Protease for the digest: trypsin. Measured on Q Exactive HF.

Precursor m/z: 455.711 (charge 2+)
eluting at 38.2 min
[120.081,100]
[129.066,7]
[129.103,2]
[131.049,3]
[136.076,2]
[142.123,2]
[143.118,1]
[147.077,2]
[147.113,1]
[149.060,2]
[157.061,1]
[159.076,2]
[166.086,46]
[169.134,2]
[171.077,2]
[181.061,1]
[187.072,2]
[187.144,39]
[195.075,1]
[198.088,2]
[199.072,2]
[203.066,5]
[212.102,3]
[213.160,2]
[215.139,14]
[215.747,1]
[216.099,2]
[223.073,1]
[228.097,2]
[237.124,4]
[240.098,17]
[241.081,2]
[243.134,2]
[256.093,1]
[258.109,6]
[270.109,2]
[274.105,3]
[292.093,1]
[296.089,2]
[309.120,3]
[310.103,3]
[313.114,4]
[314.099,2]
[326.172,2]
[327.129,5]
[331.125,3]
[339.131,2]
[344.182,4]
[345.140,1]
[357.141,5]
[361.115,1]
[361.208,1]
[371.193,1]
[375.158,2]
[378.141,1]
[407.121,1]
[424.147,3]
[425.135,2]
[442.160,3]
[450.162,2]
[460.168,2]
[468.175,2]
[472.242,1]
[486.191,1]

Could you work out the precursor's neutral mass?
First m/z − 1.00728, then × 2: 909.407 Da.

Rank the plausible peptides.
TIEQSDAF (95%)

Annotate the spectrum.
imm(F) at 120.081; int(DA-CO) at 159.076; y1+ at 166.086; int(DA) at 187.072; a2+ at 187.144; int(QS-H2O) at 198.088; int(SD) at 203.066; b2+ at 215.139; int(QS) at 216.099; y2+ at 237.124; int(EQ-H2O) at 240.098; int(IE) at 243.134; int(SDA-H2O) at 256.093; int(EQ) at 258.109; int(SDA) at 274.105; int(QSD-H2O) at 313.114; b3-H2O+ at 326.172; int(EQS-H2O) at 327.129; int(QSD) at 331.125; b3+ at 344.182; int(EQS) at 345.140; int(IEQ) at 371.193; int(EQSD) at 460.168; b4+ at 472.242

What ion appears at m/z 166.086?
At m/z 166.086 the ion is y1+, which denotes the last residue (F), charge 1+.

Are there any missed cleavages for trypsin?
None.

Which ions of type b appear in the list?
b2, b3 and b4.